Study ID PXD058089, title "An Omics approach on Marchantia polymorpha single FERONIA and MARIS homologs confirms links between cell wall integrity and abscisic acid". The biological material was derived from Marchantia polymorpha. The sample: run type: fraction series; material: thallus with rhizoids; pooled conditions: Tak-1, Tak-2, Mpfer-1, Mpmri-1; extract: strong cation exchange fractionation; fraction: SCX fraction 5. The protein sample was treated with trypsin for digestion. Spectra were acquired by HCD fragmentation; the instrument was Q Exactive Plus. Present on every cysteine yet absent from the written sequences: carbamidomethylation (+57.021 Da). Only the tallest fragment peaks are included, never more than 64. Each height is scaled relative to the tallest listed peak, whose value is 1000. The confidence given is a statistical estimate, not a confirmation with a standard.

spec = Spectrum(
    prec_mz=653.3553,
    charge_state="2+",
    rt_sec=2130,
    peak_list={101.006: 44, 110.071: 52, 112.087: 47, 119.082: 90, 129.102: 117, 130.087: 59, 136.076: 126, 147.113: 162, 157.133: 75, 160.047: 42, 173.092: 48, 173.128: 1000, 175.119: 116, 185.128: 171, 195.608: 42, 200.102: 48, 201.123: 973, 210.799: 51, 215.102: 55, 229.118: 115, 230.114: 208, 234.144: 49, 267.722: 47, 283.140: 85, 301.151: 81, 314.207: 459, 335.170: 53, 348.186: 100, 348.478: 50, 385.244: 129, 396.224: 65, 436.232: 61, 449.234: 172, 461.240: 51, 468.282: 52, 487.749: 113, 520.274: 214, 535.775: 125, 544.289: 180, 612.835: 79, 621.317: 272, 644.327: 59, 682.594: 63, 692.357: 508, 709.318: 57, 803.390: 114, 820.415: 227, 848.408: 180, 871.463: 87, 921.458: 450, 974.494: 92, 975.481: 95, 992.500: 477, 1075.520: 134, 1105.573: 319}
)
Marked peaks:
129.102 y1-18
130.087 y1-17
147.113 y1
157.133 internal-LA-28
173.092 internal-AT
173.128 a2
185.128 internal-LA
200.102 internal-QA
201.123 b2
230.114 internal-TQ
234.144 y2
283.140 internal-ATQ-18
301.151 internal-ATQ
314.207 b3
348.186 y3
385.244 b4
449.234 y4
468.282 b5-18
487.749 y10-18^2
520.274 y5
544.289 y11-18^2
621.317 y6
692.357 y7
803.390 y8-17
820.415 y8
921.458 y9
974.494 y10-18
975.481 y10-17
992.500 y10
1105.573 y11
Peptide call: SILATQATATNSK 99%
Elemental formula: C54H96N16O21
Error: +1.9 ppm
Share of listed intensity explained: 79%
Cleavages seen: 11 of 12
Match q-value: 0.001
Neutral mass: 1304.696 Da